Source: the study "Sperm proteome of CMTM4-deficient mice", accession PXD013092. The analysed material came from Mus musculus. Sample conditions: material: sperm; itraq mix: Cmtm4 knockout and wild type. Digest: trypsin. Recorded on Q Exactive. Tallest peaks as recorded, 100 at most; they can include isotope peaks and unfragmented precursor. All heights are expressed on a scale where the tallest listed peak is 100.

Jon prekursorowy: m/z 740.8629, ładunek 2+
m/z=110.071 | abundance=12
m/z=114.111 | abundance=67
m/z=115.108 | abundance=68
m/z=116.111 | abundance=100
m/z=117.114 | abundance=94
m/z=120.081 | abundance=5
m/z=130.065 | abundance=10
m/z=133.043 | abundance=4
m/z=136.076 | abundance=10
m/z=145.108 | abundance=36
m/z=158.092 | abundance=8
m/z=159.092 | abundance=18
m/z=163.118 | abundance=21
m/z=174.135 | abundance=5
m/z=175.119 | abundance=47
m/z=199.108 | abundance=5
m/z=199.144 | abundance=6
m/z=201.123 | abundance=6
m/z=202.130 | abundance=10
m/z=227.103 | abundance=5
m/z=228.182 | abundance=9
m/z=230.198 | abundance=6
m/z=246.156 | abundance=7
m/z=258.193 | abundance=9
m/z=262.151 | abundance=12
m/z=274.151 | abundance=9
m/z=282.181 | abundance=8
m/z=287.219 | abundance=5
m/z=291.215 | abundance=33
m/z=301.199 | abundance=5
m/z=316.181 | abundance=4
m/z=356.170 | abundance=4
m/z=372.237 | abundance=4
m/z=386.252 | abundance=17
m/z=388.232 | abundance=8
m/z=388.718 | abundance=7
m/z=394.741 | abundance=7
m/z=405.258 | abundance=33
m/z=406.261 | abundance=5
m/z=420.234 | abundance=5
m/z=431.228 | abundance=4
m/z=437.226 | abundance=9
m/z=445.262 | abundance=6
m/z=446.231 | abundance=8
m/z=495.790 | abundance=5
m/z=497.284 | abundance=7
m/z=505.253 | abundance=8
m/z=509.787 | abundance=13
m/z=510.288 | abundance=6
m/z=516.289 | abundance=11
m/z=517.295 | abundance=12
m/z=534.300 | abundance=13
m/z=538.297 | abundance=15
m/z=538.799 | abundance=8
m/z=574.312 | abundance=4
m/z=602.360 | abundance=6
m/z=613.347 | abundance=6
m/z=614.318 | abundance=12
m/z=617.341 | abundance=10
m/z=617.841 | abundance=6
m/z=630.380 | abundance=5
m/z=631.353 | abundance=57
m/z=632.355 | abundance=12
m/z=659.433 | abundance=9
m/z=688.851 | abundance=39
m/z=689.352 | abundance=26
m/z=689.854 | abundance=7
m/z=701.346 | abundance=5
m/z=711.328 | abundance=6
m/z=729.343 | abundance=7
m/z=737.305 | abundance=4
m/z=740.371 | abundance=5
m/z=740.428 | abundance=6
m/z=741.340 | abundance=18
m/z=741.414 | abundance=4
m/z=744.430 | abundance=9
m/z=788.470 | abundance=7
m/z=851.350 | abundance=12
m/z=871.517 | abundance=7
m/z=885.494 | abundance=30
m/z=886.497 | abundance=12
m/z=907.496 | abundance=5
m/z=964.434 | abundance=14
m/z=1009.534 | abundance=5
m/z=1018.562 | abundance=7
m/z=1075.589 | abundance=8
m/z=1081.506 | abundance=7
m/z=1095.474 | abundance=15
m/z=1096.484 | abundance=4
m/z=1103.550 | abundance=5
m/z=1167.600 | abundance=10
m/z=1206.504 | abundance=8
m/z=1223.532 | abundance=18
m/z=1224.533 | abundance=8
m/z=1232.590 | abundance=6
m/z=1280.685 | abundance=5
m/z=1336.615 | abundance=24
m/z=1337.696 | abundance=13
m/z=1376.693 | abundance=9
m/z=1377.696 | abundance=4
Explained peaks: y(1) (175.119) | y(5) (737.305) | y(6) (851.350) | y(7) (964.434) | y(8) (1095.474) | y(9) (1223.532) | b(1) (258.193) | b(2) (386.252) | b(3) (517.295) | b(4) (630.380) | y(1)-NH3 (158.092) | y(9)-NH3 (1206.504) | b(4)-NH3 (613.347) | a(1) (230.198) | immonium C(cam) (133.043) | intact tag (145.108) | reporter (114.111) | reporter (115.108) | reporter (116.111) | reporter (117.114) | y(8) isotope (1096.484) | y(9) isotope (1224.533)
Match: [iTRAQ4plex]-LQMLNC[Carbamidomethyl]C[Carbamidomethyl]IER - 0.99
Mods: an iTRAQ 4-plex tag on the N-terminus, carbamidomethylation on C6 and carbamidomethylation on C7; Chemical formula: C57[13C]3H105N18[15N]O18S3; Error: -0.4 ppm; Bonds covered: 6 of 9; From protein: Rab3 GTPase-activating protein catalytic subunit (Rab3gap1, Q80UJ7); Residues: 516-525; Neutral mass: 1479.711 Da